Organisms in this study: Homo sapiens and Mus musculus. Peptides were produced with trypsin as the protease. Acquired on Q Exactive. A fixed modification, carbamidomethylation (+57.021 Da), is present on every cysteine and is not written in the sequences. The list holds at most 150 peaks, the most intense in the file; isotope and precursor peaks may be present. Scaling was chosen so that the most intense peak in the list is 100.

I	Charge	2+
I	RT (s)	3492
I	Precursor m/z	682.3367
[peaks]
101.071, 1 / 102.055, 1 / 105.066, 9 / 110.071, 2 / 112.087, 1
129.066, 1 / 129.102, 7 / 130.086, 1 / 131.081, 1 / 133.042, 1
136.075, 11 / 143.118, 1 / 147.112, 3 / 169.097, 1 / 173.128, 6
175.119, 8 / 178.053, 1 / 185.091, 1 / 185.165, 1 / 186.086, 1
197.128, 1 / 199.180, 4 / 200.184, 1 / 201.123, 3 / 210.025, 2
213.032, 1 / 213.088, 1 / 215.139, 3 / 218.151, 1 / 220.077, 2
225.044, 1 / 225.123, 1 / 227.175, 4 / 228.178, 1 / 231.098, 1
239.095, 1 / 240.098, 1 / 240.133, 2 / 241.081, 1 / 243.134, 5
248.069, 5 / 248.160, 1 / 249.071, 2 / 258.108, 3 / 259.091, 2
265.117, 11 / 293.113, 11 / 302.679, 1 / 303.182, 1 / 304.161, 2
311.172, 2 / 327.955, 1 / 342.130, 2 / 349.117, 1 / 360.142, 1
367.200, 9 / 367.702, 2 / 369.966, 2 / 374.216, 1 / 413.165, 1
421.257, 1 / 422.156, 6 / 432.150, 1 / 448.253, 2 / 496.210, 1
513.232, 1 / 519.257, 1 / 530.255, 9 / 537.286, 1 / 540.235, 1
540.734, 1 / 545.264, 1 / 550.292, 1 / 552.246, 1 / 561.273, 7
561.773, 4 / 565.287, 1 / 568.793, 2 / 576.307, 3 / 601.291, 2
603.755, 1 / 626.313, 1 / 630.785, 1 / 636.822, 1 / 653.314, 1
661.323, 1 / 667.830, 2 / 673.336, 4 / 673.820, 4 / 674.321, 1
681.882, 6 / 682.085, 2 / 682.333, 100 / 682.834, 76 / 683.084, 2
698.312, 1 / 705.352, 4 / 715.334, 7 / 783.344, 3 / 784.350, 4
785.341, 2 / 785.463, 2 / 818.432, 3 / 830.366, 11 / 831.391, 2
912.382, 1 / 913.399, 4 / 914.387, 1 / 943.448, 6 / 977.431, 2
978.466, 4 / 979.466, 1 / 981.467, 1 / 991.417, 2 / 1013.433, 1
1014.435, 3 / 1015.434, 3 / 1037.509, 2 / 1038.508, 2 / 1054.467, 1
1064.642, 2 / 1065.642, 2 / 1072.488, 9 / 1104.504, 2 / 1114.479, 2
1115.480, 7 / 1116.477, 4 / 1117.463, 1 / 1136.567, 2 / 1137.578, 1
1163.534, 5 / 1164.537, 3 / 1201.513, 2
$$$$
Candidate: TVGQCLETTAQR
Est. probability: 0.99
Molecular formula: C54H94N18O21S
Calculated monoisotopic mass: 1362.6562 Da
Precursor error: +2.0 ppm
Intensity explained: 45%
Protein: Medium-chain acyl-CoA ligase ACSF2, mitochondrial (ACSF2, Q96CM8)
Taxon: Homo sapiens
Observed mass: 1362.659 Da
Assignments: [(175.12, "y1"), (374.22, "y3"), (576.31, "y5"), (705.35, "y6"), (818.43, "y7"), (978.47, "y8"), (1163.53, "y10"), (201.12, "b2"), (240.13, "b3-H2O"), (173.13, "a2"), (673.34, "prec-H2O^2+"), (673.82, "prec-NH3^2+"), (682.33, "prec^2+"), (101.07, "immonium Q"), (102.06, "immonium E"), (112.09, "immonium R-NH3"), (133.04, "immonium C(cam)"), (674.32, "prec-NH3^2+ M+1"), (682.83, "prec^2+ M+1"), (979.47, "y8 M+1"), (1164.54, "y10 M+1")]
Probable co-eluting peptide: SCTTESCDFVR (2+, m/z 681.28): b2 248.07, b3 349.12, y3 421.26, y6 783.34, y7 912.38, y8 1013.43, y9 1114.48